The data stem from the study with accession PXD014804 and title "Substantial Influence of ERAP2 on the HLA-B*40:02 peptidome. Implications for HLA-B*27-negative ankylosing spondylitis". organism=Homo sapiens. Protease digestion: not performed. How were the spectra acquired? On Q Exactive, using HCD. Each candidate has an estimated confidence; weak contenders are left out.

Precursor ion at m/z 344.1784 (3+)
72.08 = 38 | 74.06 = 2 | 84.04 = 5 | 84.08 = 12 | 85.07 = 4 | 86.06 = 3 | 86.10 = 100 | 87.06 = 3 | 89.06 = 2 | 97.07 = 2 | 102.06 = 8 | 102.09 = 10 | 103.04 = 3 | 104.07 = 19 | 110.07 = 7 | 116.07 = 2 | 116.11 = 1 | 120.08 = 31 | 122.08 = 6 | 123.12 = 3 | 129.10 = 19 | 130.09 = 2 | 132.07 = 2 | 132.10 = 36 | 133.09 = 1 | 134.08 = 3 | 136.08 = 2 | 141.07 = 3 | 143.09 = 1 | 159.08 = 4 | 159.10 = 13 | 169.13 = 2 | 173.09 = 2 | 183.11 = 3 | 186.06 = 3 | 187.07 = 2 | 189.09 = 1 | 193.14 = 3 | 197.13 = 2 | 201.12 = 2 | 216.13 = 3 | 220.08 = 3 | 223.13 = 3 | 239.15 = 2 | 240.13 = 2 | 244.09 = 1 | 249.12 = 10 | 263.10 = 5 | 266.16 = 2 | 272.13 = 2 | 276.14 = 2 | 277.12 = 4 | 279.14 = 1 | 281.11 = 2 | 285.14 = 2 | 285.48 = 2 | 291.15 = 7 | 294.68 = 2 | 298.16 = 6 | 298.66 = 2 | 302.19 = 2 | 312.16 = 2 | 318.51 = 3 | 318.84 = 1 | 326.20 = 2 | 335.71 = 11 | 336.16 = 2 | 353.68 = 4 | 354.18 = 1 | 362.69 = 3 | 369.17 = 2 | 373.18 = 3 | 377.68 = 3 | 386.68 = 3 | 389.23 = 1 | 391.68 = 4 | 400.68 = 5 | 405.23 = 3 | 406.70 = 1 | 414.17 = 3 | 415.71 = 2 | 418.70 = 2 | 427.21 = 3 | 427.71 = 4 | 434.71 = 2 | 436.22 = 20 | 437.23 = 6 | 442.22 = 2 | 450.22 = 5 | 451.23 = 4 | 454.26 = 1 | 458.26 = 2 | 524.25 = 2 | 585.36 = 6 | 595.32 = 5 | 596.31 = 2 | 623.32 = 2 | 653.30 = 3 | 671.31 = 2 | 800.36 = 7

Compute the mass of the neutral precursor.
Neutral mass: 1029.513 Da; formula: (m/z − 1.00728) × 3.

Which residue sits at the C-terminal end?
Leucine or isoleucine, i.e. L/I.

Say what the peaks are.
[(132.10, "y1"), (442.22, "y7²⁺"), (277.12, "b2"), (414.17, "b3"), (671.31, "b5"), (336.16, "b5²⁺"), (800.36, "b6"), (400.68, "b6²⁺"), (450.22, "b7²⁺"), (653.30, "b5-H2O"), (391.68, "b6-H2O²⁺"), (249.12, "a2"), (266.16, "internal HK"), (524.25, "internal EHKE"), (72.08, "imm. V"), (84.04, "imm. E-H2O"), (84.08, "imm. K-NH3"), (86.10, "imm. L/I"), (102.06, "imm. E"), (110.07, "imm. H"), (120.08, "imm. F")]

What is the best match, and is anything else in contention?
FEHKEEVL
ID confidence: 95%

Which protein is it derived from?
Guanine nucleotide-binding protein-like 3-like protein (GNL3L, Q9NVN8), residues 99 to 106.

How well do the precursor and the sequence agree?
The calculated value is m/z 344.1783, and the resulting error is +0.3 ppm.

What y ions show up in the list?
y1 and y7.